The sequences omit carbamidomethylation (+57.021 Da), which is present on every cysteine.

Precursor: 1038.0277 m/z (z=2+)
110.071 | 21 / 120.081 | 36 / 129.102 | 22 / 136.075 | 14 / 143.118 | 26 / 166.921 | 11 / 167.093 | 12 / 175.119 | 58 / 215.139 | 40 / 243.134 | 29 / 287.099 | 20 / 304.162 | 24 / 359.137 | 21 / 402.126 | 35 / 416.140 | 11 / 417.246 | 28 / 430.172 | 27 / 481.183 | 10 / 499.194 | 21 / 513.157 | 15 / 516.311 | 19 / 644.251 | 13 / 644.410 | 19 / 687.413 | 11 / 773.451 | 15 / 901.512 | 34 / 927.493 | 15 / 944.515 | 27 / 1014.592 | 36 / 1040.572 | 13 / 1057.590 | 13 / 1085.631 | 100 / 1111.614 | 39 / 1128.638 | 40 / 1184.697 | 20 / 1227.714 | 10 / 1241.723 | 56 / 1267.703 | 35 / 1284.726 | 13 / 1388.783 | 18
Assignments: 120.081 = F immonium | 129.102 = a1 | 175.119 = y1 | 215.139 = internal LE-CO | 243.134 = internal LE | 287.099 = internal DGN | 304.162 = y2 | 402.126 = internal DGND | 416.140 = internal EDGN | 417.246 = y3 | 516.311 = y4 | 644.410 = y5 | 773.451 = y6 | 901.512 = y7 | 1014.592 = y8 | 1085.631 = y9 | 1184.697 = y10 | 1241.723 = y11 | 1388.783 = y12
Top hit: [+43.0058]-IEDGNDFGVAIQEKVLER (99%)
Modifications: carbamylation on the N-terminus
Theoretical neutral mass: 2074.0331 Da
Mass error: +3.7 ppm
Intensity explained: 60%
Observed mass: 2074.041 Da
Order not fixed by the main ion series: I1-D6

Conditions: The sample originates from Homo sapiens. The sample: clinical group: histologically normal; time: adult; material: CD4+ T cells; extract: SDS-PAGE gel protein fractionation; method: gel fractionation, LTQ Orbitrap Velos; fraction: 18. Enzyme used for proteolysis: trypsin. Fragmentation = HCD.